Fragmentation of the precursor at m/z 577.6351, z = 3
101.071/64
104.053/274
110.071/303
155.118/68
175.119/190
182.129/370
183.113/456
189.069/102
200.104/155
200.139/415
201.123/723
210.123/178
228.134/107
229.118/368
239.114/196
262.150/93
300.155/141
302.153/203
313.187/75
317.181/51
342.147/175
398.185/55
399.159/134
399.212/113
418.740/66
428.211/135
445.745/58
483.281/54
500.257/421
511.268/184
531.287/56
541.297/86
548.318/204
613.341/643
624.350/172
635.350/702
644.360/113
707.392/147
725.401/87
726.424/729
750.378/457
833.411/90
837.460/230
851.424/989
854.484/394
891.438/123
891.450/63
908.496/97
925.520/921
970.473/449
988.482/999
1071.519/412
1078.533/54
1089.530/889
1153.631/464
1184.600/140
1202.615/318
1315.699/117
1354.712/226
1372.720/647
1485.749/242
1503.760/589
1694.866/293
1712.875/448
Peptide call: QVMGLITHTDSPYIR
Confidence in the match: very high, 99%
Modifications: none | Mass error: +0.8 ppm | Share of listed intensity explained: 56% | Bonds covered: 11 of 14 | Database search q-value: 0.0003 | Residues the ladder does not order: Q1-V2, P12-I14
Assigned peaks: y1+ (175.12); y4+ (548.32); y5+ (635.35); y6+ (750.38); y7+ (851.42); y8+ (988.48); y9+ (1089.53); y10+ (1202.62); y11+ (1315.70); y12+ (1372.72); y13+ (1503.76); b2+ (228.13); y4-NH3+ (531.29); y7-H2O+ (833.41); y8-H2O+ (970.47); y9-H2O+ (1071.52); y10-H2O+ (1184.60); y12-H2O+ (1354.71); y13-H2O+ (1485.75); b2-H2O+ (210.12); b3-NH3+ (342.15); b4-H2O+ (398.19); b5-H2O+ (511.27); b6-H2O+ (624.35); b7-H2O+ (725.40); b10-H2O+ (1078.53); a1+ (101.07); a2+ (200.14); MG internal (189.07); TH internal (239.11); MGL internal (302.15); imm M (104.05); imm H (110.07)

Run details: Digest: trypsin. Which instrument? Orbitrap Fusion Lumos.